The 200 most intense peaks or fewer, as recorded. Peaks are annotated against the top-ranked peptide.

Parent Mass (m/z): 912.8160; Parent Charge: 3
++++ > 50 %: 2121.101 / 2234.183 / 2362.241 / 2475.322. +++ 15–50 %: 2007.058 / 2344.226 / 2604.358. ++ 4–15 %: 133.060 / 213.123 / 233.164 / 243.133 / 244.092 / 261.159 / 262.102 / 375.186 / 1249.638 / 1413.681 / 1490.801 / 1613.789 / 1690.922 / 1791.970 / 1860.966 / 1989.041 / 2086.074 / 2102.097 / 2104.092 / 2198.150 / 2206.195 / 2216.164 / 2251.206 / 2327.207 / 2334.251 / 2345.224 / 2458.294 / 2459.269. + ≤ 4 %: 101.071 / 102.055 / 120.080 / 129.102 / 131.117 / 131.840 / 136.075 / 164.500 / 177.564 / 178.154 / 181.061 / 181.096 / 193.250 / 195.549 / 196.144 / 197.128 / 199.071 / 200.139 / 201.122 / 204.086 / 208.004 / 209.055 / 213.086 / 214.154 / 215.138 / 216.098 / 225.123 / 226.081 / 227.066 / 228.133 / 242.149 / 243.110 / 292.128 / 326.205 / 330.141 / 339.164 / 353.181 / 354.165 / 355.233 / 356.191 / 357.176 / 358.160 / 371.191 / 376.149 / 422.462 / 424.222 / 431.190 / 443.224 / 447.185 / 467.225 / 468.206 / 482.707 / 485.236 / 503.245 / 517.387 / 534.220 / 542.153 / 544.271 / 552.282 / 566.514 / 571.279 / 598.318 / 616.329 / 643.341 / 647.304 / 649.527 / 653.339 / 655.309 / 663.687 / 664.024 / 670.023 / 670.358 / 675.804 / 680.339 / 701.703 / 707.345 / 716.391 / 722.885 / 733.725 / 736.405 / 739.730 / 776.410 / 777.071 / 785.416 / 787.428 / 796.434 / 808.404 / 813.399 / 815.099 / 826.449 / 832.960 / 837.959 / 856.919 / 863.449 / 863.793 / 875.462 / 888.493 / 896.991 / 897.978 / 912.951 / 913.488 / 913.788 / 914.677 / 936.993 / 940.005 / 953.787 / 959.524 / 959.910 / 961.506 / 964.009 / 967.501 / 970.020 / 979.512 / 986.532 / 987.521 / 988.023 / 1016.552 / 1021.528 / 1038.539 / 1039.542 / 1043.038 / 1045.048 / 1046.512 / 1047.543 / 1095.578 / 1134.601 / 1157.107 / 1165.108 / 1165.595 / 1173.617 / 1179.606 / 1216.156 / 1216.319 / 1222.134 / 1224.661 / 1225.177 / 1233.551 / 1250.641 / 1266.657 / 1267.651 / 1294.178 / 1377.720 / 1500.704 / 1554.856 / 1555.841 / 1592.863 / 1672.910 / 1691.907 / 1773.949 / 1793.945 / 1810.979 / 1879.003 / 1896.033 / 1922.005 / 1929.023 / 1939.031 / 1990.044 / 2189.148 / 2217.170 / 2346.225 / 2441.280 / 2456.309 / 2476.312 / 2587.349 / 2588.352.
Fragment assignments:
133.060 → y1
262.102 → y2
375.186 → y3
503.245 → y4
616.329 → y5
1046.512 → y9
1929.023 → y17
1157.107 → y20^2
863.793 → y22^3
261.159 → b2
424.222 → b3
552.282 → b4
680.339 → b5
1134.601 → b9
1249.638 → b10
1377.720 → b11
1490.801 → b12
796.434 → b13^2
1690.922 → b14
1791.970 → b15
1879.003 → b16
940.005 → b16^2
2007.058 → b17
2121.101 → b18
2234.183 → b19
2362.241 → b20
2475.322 → b21
2604.358 → b22
244.092 → y2-H2O
357.176 → y3-H2O
358.160 → y3-NH3
485.236 → y4-H2O
598.318 → y5-H2O
787.428 → b13-H2O^2
1672.910 → b14-H2O
1773.949 → b15-H2O
1989.041 → b17-H2O
2104.092 → b18-NH3
2216.164 → b19-H2O
2344.226 → b20-H2O
2458.294 → b21-NH3
2587.349 → b22-NH3
1294.178 → b22-NH3^2
233.164 → a2
2206.195 → a19
2334.251 → a20
197.128 → int. LT-H2O
200.139 → int. NL-CO
214.154 → int. LQ-CO
215.138 → int. LT
216.098 → int. SQ
225.123 → int. LE-H2O
228.133 → int. NL
242.149 → int. LQ
243.110 → int. QN
243.133 → int. LE
292.128 → int. YQ
330.141 → int. SQN
353.181 → int. QLE-H2O
355.233 → int. LQL
356.191 → int. QNL
371.191 → int. QLE
431.190 → int. TSQN
443.224 → int. SQNL
101.071 → immonium Q
102.055 → immonium E
120.080 → immonium F
136.075 → immonium Y
1990.044 → b17-H2O iso1
2217.170 → b19-H2O iso1
2345.224 → b20-H2O iso1
2346.225 → b20-H2O iso2
2476.312 → b21 iso1
2588.352 → b22-NH3 iso1
Best hit: FLYQQQGRLDKLTVTSQNLQLEN
Estimated confidence: 99%
Elemental formula: C120H194N34O39; Mass error: +0.7 ppm; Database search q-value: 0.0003; Neutral mass: 2735.426 Da; Residues whose order the peaks leave open: G7-L9
Probably mixed in: ISPDYAYGATGHPGIIPP, 2+, precursor 913.46. Ions: b2 201.122, y2 213.123, y3 326.205, b6 647.304, y9 888.493, y10 959.524, y11 1016.552, y12 1179.606, b12 1233.551, y13 1250.641, b15 1500.704, b16 1613.789

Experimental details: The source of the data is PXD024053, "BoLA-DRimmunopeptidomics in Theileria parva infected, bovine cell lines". Sample from Bos taurus. Immunopeptidomics of Theileria parva-infected bovine lymphocyte cell lines with defined BoLA genotypes, to identify parasite peptides presented by BoLA-I and BoLA-DR as candidate T-cell antigens. These runs hold BoLA-DR (ILA-21) eluted peptides from individual cell lines, split into pooled odd and even HPLC fractions. These peptides were analyzed without prior protease digestion.